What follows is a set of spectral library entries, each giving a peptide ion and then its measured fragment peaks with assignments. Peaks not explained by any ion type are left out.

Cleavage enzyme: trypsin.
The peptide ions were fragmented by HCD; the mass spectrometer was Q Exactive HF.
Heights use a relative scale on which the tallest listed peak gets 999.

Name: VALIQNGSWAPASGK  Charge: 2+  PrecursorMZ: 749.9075
(101.072 : 98) "Imm-Q"
(129.103 : 207) "y1-H2O"
(130.087 : 92) "y1-NH3"
(143.118 : 138) "a2"
(147.113 : 184) "y1"
(159.092 : 85) "Imm-W"
(169.098 : 41) "int AP"
(171.113 : 700) "b2"
(185.129 : 54) "int AL"
(186.124 : 54) "y2-H2O"
(199.180 : 201) "int LI-CO"
(204.135 : 191) "y2"
(227.175 : 101) "int LI"
(242.150 : 125) "int IQ"
(284.197 : 711) "b3"
(291.166 : 230) "y3"
(369.286 : 113) "a4"
(397.280 : 45) "b4"
(441.246 : 85) "y5-H2O"
(459.257 : 999) "y5"
(530.292 : 207) "y6"
(716.373 : 96) "y7"
(803.405 : 37) "y8"
(860.424 : 135) "y9"
(974.468 : 231) "y10"
(1085.505 : 176) "y11-NH3"
(1102.526 : 150) "y11"
ID confidence: very strong, 99%